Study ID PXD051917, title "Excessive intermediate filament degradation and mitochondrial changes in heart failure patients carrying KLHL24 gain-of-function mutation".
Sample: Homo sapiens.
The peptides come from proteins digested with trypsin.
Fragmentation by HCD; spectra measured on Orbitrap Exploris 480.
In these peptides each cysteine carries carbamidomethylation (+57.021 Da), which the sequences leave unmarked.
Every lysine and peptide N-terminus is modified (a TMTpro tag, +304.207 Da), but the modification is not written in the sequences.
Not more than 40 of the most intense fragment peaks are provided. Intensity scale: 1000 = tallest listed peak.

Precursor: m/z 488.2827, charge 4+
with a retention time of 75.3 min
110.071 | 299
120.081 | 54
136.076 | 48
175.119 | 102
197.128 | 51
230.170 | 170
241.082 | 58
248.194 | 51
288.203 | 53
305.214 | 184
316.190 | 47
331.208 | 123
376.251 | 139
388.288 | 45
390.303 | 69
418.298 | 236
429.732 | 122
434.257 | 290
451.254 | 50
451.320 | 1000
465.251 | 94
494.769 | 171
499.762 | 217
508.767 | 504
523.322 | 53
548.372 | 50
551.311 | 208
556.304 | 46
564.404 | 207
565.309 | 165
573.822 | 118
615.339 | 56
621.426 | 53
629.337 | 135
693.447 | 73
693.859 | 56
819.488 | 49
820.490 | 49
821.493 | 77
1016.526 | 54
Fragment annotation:
- y1 +K, 451.32
- y2 +L, 564.40
- y3 +E, 693.45
- b4 2+, 429.73
- b5 2+ +A, 465.25
- b6 +S, 1016.53
- b6 2+, 508.77
- b7 2+ +L, 565.31
- b8 2+ +Q, 629.34
- b9 2+ +E, 693.86
- b6-H2O 2+, 499.76
- b7-H2O 2+, 556.30
- immonium H, 110.07
- whole tag, 305.21
First choice: RHMEASLQELK (99%)
Modified residues: only the fixed ones | Chemical formula: C72[13C]14H146N20[15N]4O24S | Intensity explained: 56% | Bond coverage: 7 of 10 | Protein match: Insulin-like growth factor-binding protein 5 (IGFBP5, P24593) | Observed mass: 1949.102 Da | Order taken from the database: R1-E4